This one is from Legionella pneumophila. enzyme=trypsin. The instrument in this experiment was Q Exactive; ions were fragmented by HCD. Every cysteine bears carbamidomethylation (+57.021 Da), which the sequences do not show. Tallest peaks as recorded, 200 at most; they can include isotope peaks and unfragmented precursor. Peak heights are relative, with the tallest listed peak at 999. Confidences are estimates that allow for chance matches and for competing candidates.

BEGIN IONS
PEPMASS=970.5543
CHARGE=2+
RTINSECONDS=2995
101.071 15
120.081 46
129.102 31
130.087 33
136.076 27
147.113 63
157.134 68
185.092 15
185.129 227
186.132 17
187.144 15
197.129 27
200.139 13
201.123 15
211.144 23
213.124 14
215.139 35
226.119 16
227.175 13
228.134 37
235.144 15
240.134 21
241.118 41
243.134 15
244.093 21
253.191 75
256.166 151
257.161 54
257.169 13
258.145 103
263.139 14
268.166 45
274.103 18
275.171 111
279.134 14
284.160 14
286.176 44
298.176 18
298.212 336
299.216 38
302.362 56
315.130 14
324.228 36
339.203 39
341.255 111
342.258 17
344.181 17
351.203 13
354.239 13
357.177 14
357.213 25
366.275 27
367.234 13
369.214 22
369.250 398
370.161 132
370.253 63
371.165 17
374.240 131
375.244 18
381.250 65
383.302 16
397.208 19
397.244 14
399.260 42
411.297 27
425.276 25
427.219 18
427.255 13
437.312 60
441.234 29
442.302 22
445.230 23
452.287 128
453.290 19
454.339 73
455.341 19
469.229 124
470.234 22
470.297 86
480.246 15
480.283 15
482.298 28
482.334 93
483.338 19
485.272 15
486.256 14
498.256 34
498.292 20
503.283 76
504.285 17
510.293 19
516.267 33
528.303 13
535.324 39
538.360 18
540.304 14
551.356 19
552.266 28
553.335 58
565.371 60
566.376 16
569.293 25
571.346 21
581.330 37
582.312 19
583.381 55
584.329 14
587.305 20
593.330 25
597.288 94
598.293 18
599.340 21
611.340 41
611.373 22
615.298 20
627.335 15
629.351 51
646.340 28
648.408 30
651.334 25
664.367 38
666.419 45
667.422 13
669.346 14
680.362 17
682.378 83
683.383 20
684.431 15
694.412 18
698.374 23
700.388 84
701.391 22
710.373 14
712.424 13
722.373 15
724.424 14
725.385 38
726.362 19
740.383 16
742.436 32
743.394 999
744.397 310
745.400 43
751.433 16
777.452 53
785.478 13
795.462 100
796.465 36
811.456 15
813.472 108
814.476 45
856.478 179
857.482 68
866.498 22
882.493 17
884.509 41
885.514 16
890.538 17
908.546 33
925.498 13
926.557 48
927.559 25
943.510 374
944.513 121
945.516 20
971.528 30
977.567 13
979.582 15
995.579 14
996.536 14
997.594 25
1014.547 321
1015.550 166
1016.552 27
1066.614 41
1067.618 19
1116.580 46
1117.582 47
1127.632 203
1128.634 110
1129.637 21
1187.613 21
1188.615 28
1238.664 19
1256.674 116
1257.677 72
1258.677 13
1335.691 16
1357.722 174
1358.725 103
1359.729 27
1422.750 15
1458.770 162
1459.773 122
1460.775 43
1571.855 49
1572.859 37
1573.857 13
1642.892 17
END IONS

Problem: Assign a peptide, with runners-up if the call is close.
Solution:
1. LALALTTELASLPE(me)EVQK (fairly confident)

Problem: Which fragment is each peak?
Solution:
* 147.11 = y1+
* 275.17 = y2+
* 374.24 = y3+
* 503.28 = y4+
* 646.34 = y5+
* 743.39 = y6+
* 856.48 = y7+
* 943.51 = y8+
* 1014.55 = y9+
* 1127.63 = y10+
* 1256.67 = y11+
* 1357.72 = y12+
* 1458.77 = y13+
* 1571.86 = y14+
* 1642.89 = y15+
* 185.13 = b2+
* 298.21 = b3+
* 369.25 = b4+
* 482.33 = b5+
* 583.38 = b6+
* 684.43 = b7+
* 813.47 = b8+
* 926.56 = b9+
* 997.59 = b10+
* 129.10 = y1-H2O+
* 130.09 = y1-NH3+
* 257.16 = y2-H2O+
* 258.15 = y2-NH3+
* 357.21 = y3-NH3+
* 485.27 = y4-H2O+
* 486.26 = y4-NH3+
* 725.39 = y6-H2O+
* 726.36 = y6-NH3+
* 925.50 = y8-H2O+
* 996.54 = y9-H2O+
* 1238.66 = y11-H2O+
* 565.37 = b6-H2O+
* 666.42 = b7-H2O+
* 795.46 = b8-H2O+
* 908.55 = b9-H2O+
* 979.58 = b10-H2O+
* 1066.61 = b11-H2O+
* 157.13 = a2+
* 341.26 = a4+
* 454.34 = a5+
* 785.48 = a8+
* 187.14 = internal LT-CO
* 197.13 = internal LT-H2O
* 200.14 = internal VQ-CO
* 201.12 = internal SL
* 211.14 = internal LP
* 213.12 = internal PE(me)-CO
* 215.14 = internal LT
* 228.13 = internal VQ
* 241.12 = internal PE(me)
* 243.13 = internal EL
* 256.17 = internal ALA
* 268.17 = internal ALT-H2O
* 286.18 = internal ALT
* 298.18 = internal SLP
* 344.18 = internal TEL
* 357.18 = internal EVQ
* 369.21 = internal ASLP
* 370.16 = internal PE(me)E
* 399.26 = internal LALT
* 441.23 = internal SLPE(me)
* 445.23 = internal LTTE
* 469.23 = internal PE(me)EV
* 597.29 = internal PE(me)EVQ
* 101.07 = imm(Q)
* 186.13 = b2+ M+1
* 257.17 = internal ALA M+1
* 299.22 = b3+ M+1
* 342.26 = a4+ M+1
* 370.25 = b4+ M+1
* 371.17 = internal PE(me)E M+1
* 375.24 = y3+ M+1
* 455.34 = a5+ M+1
* 470.23 = internal PE(me)EV M+1
* 483.34 = b5+ M+1
* 504.29 = y4+ M+1
* 566.38 = b6-H2O+ M+1
* 598.29 = internal PE(me)EVQ M+1
* 667.42 = b7-H2O+ M+1
* 744.40 = y6+ M+1
* 745.40 = y6+ M+2
* 796.47 = b8-H2O+ M+1
* 814.48 = b8+ M+1
* 857.48 = y7+ M+1
* 927.56 = b9+ M+1
* 944.51 = y8+ M+1
* 945.52 = y8+ M+2
* 1015.55 = y9+ M+1
* 1016.55 = y9+ M+2
* 1067.62 = b11-H2O+ M+1
* 1128.63 = y10+ M+1
* 1129.64 = y10+ M+2
* 1257.68 = y11+ M+1
* 1258.68 = y11+ M+2
* 1358.73 = y12+ M+1
* 1359.73 = y12+ M+2
* 1459.77 = y13+ M+1
* 1460.78 = y13+ M+2
* 1572.86 = y14+ M+1
* 1573.86 = y14+ M+2

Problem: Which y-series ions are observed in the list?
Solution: y1, y2, y3, y4, y5, y6, y7, y8, y9, y10, y11, y12, y13, y14 and y15.